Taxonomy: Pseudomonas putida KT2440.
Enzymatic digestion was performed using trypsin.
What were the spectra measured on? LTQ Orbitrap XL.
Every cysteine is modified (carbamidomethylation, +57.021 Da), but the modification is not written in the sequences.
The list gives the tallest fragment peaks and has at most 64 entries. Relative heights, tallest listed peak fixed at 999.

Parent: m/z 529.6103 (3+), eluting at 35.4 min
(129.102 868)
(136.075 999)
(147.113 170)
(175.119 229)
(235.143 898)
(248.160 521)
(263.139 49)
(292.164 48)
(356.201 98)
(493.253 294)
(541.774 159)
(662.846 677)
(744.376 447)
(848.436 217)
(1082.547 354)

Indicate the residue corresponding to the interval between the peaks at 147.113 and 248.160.
The observed gap, 101.047, agrees with the residue mass of threonine (T), 101.048.

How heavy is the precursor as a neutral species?
The calculation (m/z − 1.00728) × 3 returns 1585.809 Da.

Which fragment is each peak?
y1-H2O+ at 129.102; imm Y at 136.075; y1+ at 147.113; a2+ at 235.143; y2+ at 248.160; b2+ at 263.139; internal-YK at 292.164; y9++ at 493.253; y10++ at 541.774; y12++ at 662.846; y13++ at 744.376; y8+ at 848.436; y10+ at 1082.547

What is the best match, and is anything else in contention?
VYKNPHSGEVVETK (confidence 99%)

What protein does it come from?
Transcriptional regulator (PP_0017, Q88RW2), residues 81 to 94.

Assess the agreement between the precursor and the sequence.
m/z (calc) = 529.6106; error = -0.6 ppm.

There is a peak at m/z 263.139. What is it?
The annotation at m/z 263.139 is b2+, which stands for the first 2 residues (VY), charge 1+.

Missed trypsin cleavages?
Count: 1. Location: after K3.